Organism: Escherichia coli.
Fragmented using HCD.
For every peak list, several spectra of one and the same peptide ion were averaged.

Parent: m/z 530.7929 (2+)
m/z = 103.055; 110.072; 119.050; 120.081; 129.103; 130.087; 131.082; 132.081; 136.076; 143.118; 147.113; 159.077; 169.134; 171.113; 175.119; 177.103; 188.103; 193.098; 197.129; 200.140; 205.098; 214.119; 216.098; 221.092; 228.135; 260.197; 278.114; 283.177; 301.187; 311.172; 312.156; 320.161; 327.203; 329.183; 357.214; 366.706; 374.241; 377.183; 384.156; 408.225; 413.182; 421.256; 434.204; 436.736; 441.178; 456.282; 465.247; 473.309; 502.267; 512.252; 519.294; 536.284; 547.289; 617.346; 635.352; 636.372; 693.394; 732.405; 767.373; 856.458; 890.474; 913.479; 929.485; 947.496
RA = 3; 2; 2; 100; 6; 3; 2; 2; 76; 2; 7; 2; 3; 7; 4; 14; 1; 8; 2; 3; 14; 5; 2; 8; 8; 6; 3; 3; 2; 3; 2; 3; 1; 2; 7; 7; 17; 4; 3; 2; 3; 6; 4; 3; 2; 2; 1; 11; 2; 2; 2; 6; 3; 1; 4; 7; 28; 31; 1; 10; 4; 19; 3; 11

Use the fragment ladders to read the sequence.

For the precursor at m/z 530.7929 in charge state 2+, the neutral mass is 1059.571 Da.

Reading the y ions from the C-terminus, with water plus a proton (19.018) as the start:
y1 175.119: +156.101 = R
y3 421.256: +246.137 = a gap, perhaps F + V
y4 536.284: +115.028 = D
y5 635.352: +99.068 = V
y6 732.405: +97.053 = P
y8 890.474: +158.069 = a gap, perhaps A + S, or G + T
y9 947.496: +57.022 = G
Gap from the last y ion to MH+: 113.08 = L/I

From a start of one proton (1.007), the b ions read from the N-terminal end:
b2 171.113: +170.106 = a gap, perhaps A + V, or G + L/I
b3 228.135: +57.022 = G
b4 329.183: +101.048 = T

From these steps alone: LGGTPVD[246.137 Da]R. Mass does not tell L from I, so L stands for either.

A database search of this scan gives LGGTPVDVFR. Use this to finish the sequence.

VF weighs 246.137, for the gap of 246.137.
Whole peptide: calculated 1059.571 Da, measured 1059.571.

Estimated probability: 0.99
Assigned peaks: [(120.081, "Imm-F"), (732.405, "y6"), (947.496, "y9"), (228.135, "b3"), (171.113, "b2"), (366.706, "y6^2+"), (421.256, "y3"), (536.284, "y4"), (890.474, "y8"), (635.352, "y5"), (175.119, "y1"), (200.140, "a3"), (311.172, "b4-H2O"), (169.134, "int(PV-CO)"), (929.485, "y9-H2O"), (436.736, "y8-H2O^2+"), (143.118, "a2"), (408.225, "b5-H2O"), (131.082, "int(GT-CO)"), (216.098, "int(GGT)"), (312.156, "int(PVD)"), (329.183, "b4"), (159.077, "int(GT)"), (301.187, "a4"), (197.129, "int(PV)"), (617.346, "y5-H2O"), (465.247, "y9-H2O^2+")]